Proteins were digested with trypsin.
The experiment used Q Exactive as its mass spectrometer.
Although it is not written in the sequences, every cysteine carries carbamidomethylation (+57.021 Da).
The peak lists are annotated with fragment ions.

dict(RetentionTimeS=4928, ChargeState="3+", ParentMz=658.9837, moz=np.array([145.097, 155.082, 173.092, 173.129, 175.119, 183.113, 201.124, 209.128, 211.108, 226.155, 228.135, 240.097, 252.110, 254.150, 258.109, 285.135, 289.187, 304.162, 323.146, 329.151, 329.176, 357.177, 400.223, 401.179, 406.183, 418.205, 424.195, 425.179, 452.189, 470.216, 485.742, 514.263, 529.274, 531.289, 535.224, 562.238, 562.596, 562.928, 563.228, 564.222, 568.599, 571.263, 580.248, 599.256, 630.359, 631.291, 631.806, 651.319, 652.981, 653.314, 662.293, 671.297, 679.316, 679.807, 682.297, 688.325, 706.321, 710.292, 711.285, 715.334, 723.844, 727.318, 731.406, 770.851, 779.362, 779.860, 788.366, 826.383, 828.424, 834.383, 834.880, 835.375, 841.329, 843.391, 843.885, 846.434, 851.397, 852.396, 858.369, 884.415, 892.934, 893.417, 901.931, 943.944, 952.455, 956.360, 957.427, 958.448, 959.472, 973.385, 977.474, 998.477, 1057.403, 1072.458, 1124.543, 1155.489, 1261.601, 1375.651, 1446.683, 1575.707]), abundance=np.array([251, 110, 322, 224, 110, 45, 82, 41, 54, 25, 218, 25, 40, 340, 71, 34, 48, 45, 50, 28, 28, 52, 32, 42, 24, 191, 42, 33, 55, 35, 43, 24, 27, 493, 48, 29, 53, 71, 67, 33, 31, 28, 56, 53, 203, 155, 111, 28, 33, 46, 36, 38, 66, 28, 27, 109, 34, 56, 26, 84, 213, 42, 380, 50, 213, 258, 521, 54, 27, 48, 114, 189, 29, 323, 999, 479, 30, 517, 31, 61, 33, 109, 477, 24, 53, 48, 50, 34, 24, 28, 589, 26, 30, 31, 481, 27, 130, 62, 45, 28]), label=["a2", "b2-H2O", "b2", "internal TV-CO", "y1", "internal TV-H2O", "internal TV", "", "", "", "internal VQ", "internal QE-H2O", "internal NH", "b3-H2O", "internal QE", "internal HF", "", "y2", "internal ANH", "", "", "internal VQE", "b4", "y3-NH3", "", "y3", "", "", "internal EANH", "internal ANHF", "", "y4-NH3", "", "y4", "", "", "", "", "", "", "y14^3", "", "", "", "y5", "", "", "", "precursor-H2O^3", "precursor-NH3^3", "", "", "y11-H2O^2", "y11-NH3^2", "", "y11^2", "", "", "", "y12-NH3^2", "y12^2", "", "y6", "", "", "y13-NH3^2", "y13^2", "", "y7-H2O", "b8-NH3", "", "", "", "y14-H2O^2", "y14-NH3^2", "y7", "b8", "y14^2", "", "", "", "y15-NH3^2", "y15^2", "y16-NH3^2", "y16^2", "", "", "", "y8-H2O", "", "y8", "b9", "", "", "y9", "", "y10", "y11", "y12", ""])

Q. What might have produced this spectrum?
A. ATVQEANHFMDTVLNER
Chance of being right: 99%